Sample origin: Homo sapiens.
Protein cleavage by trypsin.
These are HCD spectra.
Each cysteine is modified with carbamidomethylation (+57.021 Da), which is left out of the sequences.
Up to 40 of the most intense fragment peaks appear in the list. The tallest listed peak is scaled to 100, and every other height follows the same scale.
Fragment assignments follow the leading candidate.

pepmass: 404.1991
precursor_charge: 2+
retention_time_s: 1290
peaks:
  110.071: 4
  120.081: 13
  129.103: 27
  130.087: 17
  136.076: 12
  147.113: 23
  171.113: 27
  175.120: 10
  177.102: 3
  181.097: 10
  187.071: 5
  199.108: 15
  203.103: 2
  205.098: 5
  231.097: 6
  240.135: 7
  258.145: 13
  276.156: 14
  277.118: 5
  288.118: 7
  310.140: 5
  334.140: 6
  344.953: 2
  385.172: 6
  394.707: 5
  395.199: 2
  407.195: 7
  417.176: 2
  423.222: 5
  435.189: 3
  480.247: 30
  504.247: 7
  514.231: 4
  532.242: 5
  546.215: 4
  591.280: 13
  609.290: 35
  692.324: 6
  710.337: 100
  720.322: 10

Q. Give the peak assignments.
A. 120.081 (immonium F); 129.103 (y1-H2O); 130.087 (y1-NH3); 147.113 (y1); 171.113 (a2); 177.102 (int(GF-CO)); 181.097 (b2-H2O); 187.071 (int(EG)); 199.108 (b2); 203.103 (int(TE-CO)); 205.098 (int(GF)); 231.097 (int(TE)); 258.145 (y2-H2O); 276.156 (y2); 277.118 (int(FE)); 288.118 (int(TEG)); 310.140 (b3-H2O); 334.140 (int(EGF)); 385.172 (b4); 423.222 (y3); 435.189 (int(TEGF)); 480.247 (y4); 504.247 (a5); 514.231 (b5-H2O); 532.242 (b5); 591.280 (y5-H2O); 609.290 (y5); 692.324 (y6-H2O); 710.337 (y6)

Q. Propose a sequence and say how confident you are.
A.
1. PTEGFEK 99%

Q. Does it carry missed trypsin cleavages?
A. Missed cleavages: none.

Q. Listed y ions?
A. y1, y2, y3, y4, y5 and y6.